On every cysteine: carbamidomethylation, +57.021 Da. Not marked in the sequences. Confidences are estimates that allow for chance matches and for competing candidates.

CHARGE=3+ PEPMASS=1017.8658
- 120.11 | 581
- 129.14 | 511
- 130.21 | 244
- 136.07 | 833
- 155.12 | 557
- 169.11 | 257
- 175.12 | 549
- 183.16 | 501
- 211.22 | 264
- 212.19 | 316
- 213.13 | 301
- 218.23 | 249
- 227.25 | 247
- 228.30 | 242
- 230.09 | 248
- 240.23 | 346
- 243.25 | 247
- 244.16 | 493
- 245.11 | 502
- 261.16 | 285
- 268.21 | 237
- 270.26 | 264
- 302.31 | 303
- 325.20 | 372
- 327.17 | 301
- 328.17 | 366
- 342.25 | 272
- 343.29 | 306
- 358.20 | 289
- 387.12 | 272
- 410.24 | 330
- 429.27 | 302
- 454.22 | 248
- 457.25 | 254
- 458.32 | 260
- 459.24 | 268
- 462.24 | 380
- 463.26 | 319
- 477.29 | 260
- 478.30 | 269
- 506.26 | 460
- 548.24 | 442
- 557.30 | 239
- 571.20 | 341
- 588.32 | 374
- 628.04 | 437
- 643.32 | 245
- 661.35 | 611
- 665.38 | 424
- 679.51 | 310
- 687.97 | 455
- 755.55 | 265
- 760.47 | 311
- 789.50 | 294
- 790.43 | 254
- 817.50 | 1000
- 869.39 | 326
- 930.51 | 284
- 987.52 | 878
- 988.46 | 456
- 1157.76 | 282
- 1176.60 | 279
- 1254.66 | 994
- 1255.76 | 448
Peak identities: {"175.12": "y1 +R", "477.29": "y5", "548.24": "y6 +A", "661.35": "y7 +I", "760.47": "y8 +V", "817.50": "y9 +G", "930.51": "y10 +L", "987.52": "y11 +G", "1157.76": "y13 +GI", "1254.66": "y14 +P", "628.04": "y14++", "244.16": "b2 +DK", "343.29": "b3 +V", "506.26": "b4 +Y", "302.31": "b5++ +P", "458.32": "b8++ +IAQ", "687.97": "b12++", "459.24": "y5-H2O", "643.32": "y7-H2O", "325.20": "b3-H2O", "478.30": "a4", "120.11": "immonium F", "136.07": "immonium Y", "988.46": "y11 isotope", "1255.76": "y14 isotope"}
Match: DKVYPIAQCNNAYIFPGIGLGVIASGASR, probability 0.99
PTMs: only the fixed ones; Calculated monoisotopic mass: 3050.5648 Da; Intensity explained: 49%; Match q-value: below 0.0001; Stretches of unproven order: D1-K2, I6-Q8, C9-A12, Y13-F15, G17-I18, S25-S28

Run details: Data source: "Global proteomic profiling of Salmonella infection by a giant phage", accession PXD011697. This one is from Salmonella phage SPN3US. Experimental condition: material: cells; medium: M9CA medium with glucose. Enzyme: trypsin. Instrument of acquisition: Orbitrap Fusion Lumos. Fragment m/z values are accurate only to about 0.5.